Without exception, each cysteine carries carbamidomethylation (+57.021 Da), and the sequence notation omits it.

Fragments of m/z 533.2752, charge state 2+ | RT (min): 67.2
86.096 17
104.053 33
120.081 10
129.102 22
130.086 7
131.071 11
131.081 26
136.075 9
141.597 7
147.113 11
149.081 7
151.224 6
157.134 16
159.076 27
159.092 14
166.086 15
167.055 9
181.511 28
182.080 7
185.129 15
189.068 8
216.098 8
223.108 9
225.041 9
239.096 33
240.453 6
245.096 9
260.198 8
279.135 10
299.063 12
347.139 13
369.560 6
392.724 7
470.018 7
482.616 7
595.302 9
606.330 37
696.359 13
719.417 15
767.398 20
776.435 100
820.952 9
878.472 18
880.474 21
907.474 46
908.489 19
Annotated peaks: y(1) at 147.113, y(2) at 260.198, y(5) at 606.330, y(6) at 719.417, y(7) at 776.435, y(8) at 907.474, b(2) at 159.076, b(4) at 347.139, y(1)-H2O at 129.102, y(1)-NH3 at 130.086, a(2) at 131.081, int MG at 189.068, int SQ at 216.098, immonium L/I at 86.096, immonium M at 104.053
Proposed peptide: SAMGISQMLK, almost certain, 99%
Modifications: none
Theoretical neutral mass: 1064.5358 Da
Bonds covered: 6 of 9
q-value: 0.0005
Order not fixed by the main ion series: S1-A2, S6-M8

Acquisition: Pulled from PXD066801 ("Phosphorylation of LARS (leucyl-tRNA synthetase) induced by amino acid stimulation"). In terms of species, the sample is from Homo sapiens. Recorded for this sample: strain: HEK293T; material: cells; genotype: overexpression of FLAG-tagged LARS; extract: anti-FLAG affinity purification, in-gel digest of LARS band. The proteins had been digested by trypsin. Instrument of acquisition: Orbitrap Eclipse.